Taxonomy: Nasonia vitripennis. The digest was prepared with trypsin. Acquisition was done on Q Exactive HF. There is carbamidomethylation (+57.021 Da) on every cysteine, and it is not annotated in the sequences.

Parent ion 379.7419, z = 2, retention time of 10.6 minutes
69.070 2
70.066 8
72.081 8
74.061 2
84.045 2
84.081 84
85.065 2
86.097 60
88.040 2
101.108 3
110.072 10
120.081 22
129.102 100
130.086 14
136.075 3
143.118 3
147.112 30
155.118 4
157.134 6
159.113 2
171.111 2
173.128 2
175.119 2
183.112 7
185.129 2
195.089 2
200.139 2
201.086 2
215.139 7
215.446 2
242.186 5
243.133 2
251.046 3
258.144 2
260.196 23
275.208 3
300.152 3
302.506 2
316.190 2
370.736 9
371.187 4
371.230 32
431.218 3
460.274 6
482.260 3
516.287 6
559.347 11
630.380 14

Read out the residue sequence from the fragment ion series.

Precursor m/z = 379.7419, charge = 2+, neutral mass = 757.469 Da.

y series (read from the C-terminus; start 19.018, water plus a proton):
y1 147.112: +128.094 = K
y2 260.196: +113.084 = L/I
y4 460.274: +200.078 = a gap that fits A + E (order open)
y5 559.347: +99.073 = V
y6 630.380: +71.033 = A
Last y ion to whole peptide (MH+): 128.10 = K

Together the steps give KAV(200.078 Da)LK, with each open stretch written as its mass. L = Leu or Ile.

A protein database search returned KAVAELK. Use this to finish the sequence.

- AE: calculated 200.080, observed 200.078
Its calculated mass is 757.470 Da, and the precursor gives 757.469.

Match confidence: 0.98
Ion assignments:
ion	m/z
imm. V	72.081
imm. E-H2O	84.045
imm. K-NH3	84.081
imm. L/I	86.097
a1	101.108
y1-H2O	129.102
y1-NH3	130.086
internal-AV-CO	143.118
y1	147.112
internal-AV	171.111
b2-NH3	183.112
b2	200.139
internal-AE	201.086
internal-EL-CO	215.139
y2-H2O	242.186
internal-EL	243.133
y2	260.196
internal-VAE	300.152
precursor-H2O^2	370.736
precursor-NH3^2	371.230
y4	460.274
b5-NH3	482.260
y5	559.347
y6	630.380